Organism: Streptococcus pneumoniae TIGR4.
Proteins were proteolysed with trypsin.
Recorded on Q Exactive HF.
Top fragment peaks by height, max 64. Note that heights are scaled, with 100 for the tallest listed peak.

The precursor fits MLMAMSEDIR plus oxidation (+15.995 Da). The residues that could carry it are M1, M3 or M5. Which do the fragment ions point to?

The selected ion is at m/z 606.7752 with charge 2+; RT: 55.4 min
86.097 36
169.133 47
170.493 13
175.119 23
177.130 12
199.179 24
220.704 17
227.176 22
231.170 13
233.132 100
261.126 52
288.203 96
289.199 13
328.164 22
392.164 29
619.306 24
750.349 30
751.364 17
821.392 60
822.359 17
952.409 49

Fits M1, not M3: b2+ at 261.126 and y8+ at 952.409. Evidence: b2+ at 261.126, y7+ at 821.392 and y8+ at 952.409. Fits M1. Does not fit M5. M1 is the modified position, so the peptide reads M(ox)LMAMSEDIR.

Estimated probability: 0.99
Explained peaks:
y1+ 175.119
y2+ 288.203
y5+ 619.306
y6+ 750.349
y7+ 821.392
y8+ 952.409
b2+ 261.126
b3+ 392.164
a2+ 233.132
imm. L/I 86.097